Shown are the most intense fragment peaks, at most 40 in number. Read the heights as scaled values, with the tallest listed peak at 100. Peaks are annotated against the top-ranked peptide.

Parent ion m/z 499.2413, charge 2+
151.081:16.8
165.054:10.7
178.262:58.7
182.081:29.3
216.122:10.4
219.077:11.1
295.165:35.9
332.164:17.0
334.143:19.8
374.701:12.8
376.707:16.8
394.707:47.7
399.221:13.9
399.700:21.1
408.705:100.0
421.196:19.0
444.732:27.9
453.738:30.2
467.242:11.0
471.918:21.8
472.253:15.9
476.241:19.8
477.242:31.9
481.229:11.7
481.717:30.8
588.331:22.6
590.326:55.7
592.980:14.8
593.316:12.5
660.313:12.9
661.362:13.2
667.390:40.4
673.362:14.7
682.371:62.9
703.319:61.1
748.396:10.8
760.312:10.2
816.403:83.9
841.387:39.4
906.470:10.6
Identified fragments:
408.71: b8²⁺
816.40: b8
703.32: b7
841.39: y7
295.17: y2
182.08: y1
399.70: b8-H2O²⁺
421.20: y7²⁺
481.23: y4
467.24: precursor-CH4SO²⁺
First choice: GVGRM(ox)GELY
Chance of being right: 99%
Alternative assignments: nothing close
Mods: oxidation on M5; Molecular formula: C42H68N12O14S; Explained intensity: 37%; Bond coverage: 4 of 8; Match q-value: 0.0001; Neutral mass: 996.468 Da; Residues the ladder does not order: G1-V2, G3-M5, G6-E7

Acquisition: Sampled organism(s): Homo sapiens. Conditions of this sample: material: brain tumor tissue; clinical group: medulloblastoma; extract: HLA class I immunoprecipitation (W6/32). No enzymatic digestion preceded the measurement of these peptides. The mass spectrometer used was Orbitrap Fusion Lumos, with CID as the fragmentation method.